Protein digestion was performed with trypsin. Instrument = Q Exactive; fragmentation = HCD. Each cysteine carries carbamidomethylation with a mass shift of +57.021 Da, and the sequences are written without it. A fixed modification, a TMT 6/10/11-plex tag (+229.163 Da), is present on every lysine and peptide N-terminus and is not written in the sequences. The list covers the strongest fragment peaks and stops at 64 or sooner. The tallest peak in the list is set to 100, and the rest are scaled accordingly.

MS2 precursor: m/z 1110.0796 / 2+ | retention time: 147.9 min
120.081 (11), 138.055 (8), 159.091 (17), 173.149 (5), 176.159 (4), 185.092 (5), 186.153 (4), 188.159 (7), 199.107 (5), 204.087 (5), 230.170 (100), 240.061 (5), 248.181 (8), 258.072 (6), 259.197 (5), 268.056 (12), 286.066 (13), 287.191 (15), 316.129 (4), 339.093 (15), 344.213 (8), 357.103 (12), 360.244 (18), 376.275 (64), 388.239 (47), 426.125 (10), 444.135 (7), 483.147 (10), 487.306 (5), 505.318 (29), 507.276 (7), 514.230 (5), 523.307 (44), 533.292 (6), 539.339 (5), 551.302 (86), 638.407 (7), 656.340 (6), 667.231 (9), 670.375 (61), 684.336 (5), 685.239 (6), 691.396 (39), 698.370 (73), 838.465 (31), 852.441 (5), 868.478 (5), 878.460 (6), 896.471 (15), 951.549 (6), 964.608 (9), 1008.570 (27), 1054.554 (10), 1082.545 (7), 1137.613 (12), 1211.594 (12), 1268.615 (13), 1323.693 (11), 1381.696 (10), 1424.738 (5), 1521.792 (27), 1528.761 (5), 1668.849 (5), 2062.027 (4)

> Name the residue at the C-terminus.
The residue is lysine (K).

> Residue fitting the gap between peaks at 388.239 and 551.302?
Observed difference: 163.063. Matching residue: tyrosine (Y). Residue mass: 163.063.

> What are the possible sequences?
- GTYFPTWEGLFWEK, confident

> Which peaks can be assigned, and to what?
{"120.08": "imm. F", "159.09": "imm. W", "199.11": "internal PT", "230.17": "cleaved tag", "259.20": "a1", "287.19": "b1", "316.13": "internal WE", "360.24": "a2", "376.28": "y1", "388.24": "b2", "487.31": "y2-H2O", "505.32": "y2", "514.23": "internal PTWE", "523.31": "a3", "533.29": "b3-H2O", "551.30": "b3", "670.38": "a4", "684.34": "internal PTWEGL", "691.40": "y3", "698.37": "b4", "838.47": "y4", "868.48": "a6", "878.46": "b6-H2O", "896.47": "b6", "951.55": "y5", "1008.57": "y6", "1054.55": "a7", "1082.55": "b7", "1137.61": "y7", "1211.59": "b8", "1268.62": "b9", "1323.69": "y8", "1381.70": "b10", "1424.74": "y9", "1521.79": "y10", "1528.76": "b11", "1668.85": "y11"}

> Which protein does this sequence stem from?
Pre-mRNA-processing-splicing factor 8 (Prpf8, Q99PV0), residues 1492 to 1505.